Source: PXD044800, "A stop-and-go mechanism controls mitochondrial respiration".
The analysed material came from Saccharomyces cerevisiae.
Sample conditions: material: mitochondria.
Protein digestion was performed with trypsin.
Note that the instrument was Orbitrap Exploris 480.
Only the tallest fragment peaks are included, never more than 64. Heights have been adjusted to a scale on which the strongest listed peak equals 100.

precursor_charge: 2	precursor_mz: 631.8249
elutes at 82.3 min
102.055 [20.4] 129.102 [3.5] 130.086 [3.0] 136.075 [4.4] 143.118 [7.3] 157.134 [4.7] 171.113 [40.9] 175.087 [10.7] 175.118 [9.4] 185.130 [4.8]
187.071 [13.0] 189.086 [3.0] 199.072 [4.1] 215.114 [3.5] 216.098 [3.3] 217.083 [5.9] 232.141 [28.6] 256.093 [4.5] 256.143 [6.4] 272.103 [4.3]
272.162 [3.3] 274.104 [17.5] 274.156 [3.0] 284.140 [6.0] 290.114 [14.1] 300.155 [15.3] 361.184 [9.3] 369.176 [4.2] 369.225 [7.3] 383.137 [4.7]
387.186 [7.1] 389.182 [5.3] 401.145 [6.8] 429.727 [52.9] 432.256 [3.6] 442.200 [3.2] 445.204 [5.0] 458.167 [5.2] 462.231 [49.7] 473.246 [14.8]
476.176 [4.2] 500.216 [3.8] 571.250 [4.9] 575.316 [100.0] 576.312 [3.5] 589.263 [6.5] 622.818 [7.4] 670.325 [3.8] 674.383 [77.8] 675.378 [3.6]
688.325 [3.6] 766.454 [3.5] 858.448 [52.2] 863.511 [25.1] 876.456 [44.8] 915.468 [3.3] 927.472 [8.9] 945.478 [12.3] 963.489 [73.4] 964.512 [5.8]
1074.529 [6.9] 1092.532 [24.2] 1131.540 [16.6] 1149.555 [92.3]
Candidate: IGESW[+15.9949]VITEGR 0.90
Molecular formula: C55H87N15O19
Monoisotopic mass: 1261.6303 Da
Mass error: +3.9 ppm
Bond coverage: 10 of 10
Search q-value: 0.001
Order taken from the database: none
Peak assignments: 102.055 = immonium E, 143.118 = a2, 171.113 = b2, 175.118 = y1, 187.071 = GE internal, 189.086 = ES-CO internal, 199.072 = ES-H2O internal, 215.114 = y2-NH3, 217.083 = ES internal, 232.141 = y2, 256.093 = GES-H2O internal, 272.103 = SW[+15.9949]-H2O internal, 272.162 = a3, 274.104 = GES internal, 290.114 = SW[+15.9949] internal, 300.155 = b3, 361.184 = y3, 369.176 = b4-H2O, 387.186 = b4, 389.182 = SW[+15.9949]V internal, 429.727 = y7-H2O++, 445.204 = y4-NH3, 462.231 = y4, 473.246 = y8-H2O++, 476.176 = GESW[+15.9949] internal, 571.250 = b5-H2O, 575.316 = y5, 589.263 = b5, 622.818 = precursor-H2O++, 670.325 = b6-H2O, 674.383 = y6, 688.325 = b6, 858.448 = y7-H2O, 876.456 = y7, 945.478 = y8-H2O, 963.489 = y8, 1074.529 = y9-H2O, 1092.532 = y9, 1131.540 = y10-H2O, 1149.555 = y10